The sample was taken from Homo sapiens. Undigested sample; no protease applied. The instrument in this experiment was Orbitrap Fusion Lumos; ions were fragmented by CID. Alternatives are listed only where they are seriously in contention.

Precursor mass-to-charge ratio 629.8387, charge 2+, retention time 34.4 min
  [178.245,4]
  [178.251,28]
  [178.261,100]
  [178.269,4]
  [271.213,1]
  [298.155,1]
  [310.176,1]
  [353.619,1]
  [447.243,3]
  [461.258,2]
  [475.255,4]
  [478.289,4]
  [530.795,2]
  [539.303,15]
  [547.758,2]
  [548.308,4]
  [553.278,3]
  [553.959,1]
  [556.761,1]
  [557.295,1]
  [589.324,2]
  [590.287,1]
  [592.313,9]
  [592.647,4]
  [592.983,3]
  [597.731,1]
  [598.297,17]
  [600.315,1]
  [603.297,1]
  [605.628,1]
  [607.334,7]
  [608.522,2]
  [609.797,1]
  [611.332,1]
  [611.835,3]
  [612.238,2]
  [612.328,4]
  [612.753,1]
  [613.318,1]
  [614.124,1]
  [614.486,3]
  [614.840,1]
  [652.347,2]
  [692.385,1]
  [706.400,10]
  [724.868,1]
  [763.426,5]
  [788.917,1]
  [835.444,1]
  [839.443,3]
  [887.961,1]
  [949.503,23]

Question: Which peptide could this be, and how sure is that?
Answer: RLAHEVGWKY
Certainty: 99%
Alternatives: nothing close

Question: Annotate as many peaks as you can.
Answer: 949.503 b8, 539.303 b9(2+), 706.400 b6, 607.334 b5, 763.426 b7, 475.255 b8(2+), 478.289 b4, 553.278 y4, 589.324 b5-H2O, 461.258 b4-NH3, 652.347 y5, 310.176 y2

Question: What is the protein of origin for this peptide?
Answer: Large ribosomal subunit protein uL13 (RPL13A, P40429), residues 140 to 149.

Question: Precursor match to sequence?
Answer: theoretical_mz=629.8382; error=+0.8 ppm.

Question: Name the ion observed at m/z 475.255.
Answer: The peak at m/z 475.255 is assigned to b8(2+), which represents the first 8 residues (RLAHEVGW), charge 2+.

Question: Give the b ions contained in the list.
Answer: b4, b5, b6, b7, b8 and b9.